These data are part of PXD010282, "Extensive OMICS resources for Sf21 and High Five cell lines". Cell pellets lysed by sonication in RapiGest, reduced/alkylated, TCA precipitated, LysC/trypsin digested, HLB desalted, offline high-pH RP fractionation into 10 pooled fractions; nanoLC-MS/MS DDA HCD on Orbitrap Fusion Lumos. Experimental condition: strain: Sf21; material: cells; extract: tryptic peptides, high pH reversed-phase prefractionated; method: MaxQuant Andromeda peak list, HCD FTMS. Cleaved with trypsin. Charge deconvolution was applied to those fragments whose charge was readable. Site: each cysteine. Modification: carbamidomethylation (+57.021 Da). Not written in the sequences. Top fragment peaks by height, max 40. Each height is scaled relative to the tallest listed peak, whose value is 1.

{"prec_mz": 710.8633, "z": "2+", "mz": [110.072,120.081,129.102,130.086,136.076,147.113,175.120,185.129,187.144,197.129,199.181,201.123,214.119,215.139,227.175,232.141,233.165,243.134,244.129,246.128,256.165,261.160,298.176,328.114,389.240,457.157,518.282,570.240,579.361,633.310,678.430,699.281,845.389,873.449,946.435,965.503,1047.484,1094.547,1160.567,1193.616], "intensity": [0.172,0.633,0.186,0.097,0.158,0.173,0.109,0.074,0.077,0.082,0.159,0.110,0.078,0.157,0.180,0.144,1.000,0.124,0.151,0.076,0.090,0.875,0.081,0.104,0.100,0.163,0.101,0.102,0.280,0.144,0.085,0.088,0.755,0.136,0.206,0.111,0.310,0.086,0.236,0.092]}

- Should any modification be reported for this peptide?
  The answer is no.

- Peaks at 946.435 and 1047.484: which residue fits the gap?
  Subtraction gives 101.049, which matches the residue mass of threonine (T) (101.048).

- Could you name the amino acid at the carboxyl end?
  K, that is, lysine.

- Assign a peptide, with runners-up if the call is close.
  IFLTTPDDELEK 0.99

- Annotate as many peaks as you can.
  y1	147.113
y3	389.240
y4	518.282
y5	633.310
y7	845.389
y8	946.435
y9	1047.484
y10	1160.567
b2	261.160
y1-H2O	129.102
y1-NH3	130.086
a2	233.165
internal LT-CO	187.144
internal LT-H2O	197.129
internal LT	215.139
internal EL	243.134
internal PDD	328.114
internal PDDE	457.157
internal PDDEL	570.240
internal PDDELE	699.281
imm. F	120.081

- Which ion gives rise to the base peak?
  Ion: a2. m/z: 233.165. Corresponds to the first 2 residues (IF), charge 1+, minus CO.

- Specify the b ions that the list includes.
  b2.

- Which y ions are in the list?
  y1, y3, y4, y5, y7, y8, y9 and y10.

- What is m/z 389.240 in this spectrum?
  m/z 389.240 corresponds to y3, i.e. the last 3 residues (LEK), charge 1+.